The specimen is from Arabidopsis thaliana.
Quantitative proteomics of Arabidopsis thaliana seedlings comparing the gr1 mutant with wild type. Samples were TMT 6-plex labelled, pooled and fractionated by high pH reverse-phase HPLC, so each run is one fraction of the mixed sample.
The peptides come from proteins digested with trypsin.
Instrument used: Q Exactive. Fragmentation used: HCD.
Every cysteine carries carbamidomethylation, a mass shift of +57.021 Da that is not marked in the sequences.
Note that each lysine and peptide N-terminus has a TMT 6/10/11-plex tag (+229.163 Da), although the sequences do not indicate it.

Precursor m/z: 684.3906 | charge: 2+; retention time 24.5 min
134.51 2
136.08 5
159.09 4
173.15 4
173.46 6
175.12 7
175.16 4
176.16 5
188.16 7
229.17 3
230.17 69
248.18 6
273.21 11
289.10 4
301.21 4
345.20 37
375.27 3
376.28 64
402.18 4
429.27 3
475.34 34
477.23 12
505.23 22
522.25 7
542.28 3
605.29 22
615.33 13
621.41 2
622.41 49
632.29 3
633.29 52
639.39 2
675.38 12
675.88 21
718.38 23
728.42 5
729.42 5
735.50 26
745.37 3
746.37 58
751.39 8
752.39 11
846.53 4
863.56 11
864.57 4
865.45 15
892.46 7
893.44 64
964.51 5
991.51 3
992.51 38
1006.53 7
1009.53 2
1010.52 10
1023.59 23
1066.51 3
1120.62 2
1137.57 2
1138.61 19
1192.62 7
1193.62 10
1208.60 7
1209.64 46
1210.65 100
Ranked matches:
1. DCQLFVK 99%
PTMs: only the fixed ones; Monoisotopic mass: 1366.7685 Da; Explained intensity: 65%; Cleavages seen: 6 of 6; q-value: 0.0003
Marked peaks: 230.17 -> whole tag; 893.44 -> b5; 376.28 -> y1; 746.37 -> b4; 633.29 -> b3; 622.41 -> y3; 992.51 -> b6; 345.20 -> b1; 475.34 -> y2; 735.50 -> y4; 718.38 -> a4; 1023.59 -> y6; 605.29 -> a3; 505.23 -> b2; 675.88 -> precursor-17^2; 865.45 -> a5; 675.38 -> precursor-18^2; 477.23 -> a2; 863.56 -> y5; 964.51 -> a6; 846.53 -> y5-17; 402.18 -> internal-CQL; 289.10 -> internal-CQ